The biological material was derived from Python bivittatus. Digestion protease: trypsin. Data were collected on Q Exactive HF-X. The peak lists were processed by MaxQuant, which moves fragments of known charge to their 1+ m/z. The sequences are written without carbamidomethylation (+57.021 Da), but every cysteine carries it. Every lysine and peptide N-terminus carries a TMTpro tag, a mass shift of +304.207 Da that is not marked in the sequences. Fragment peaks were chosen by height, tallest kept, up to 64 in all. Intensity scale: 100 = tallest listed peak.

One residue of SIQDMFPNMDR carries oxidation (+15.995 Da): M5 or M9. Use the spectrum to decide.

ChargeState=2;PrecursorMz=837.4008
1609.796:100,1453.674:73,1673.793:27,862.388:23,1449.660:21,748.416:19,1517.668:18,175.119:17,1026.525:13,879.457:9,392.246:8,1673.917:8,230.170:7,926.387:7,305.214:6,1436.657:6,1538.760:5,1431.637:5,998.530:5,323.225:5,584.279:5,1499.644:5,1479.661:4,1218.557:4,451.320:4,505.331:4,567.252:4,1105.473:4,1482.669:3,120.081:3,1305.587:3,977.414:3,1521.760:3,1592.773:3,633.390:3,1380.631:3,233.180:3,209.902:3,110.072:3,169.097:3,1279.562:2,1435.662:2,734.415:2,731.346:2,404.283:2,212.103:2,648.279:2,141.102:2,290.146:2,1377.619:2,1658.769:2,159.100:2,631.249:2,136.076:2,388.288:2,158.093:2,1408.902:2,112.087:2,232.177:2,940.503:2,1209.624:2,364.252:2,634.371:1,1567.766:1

The site is M9, that is, SIQDMFPNM[+15.9949]DR. y5 at 648.279, b5 at 879.457 and b6 at 1026.525: consistent with M9, not with M5.

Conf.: secure
Marked peaks:
y1 +R 175.119
y2 +D 290.146
y5 +PNM[+15.9949] 648.279
y7 +MF 926.387
b1 +S 392.246
b2 +I 505.331
b3 +Q 633.390
b4 +D 748.416
b5 +M 879.457
b6 +F 1026.525
y1-NH3 158.093
y5-CH4SO 584.279
y5-NH3 631.249
y6-CH4SO 731.346
y7-CH4SO 862.388
y8-CH4SO 977.414
y9-CH4SO 1105.473
y10-CH4SO 1218.557
b10-NH3 1482.669
a1 364.252
a6 998.530
p 1673.793
imm(R-NH3) 112.087
imm(F) 120.081
tag ion 305.214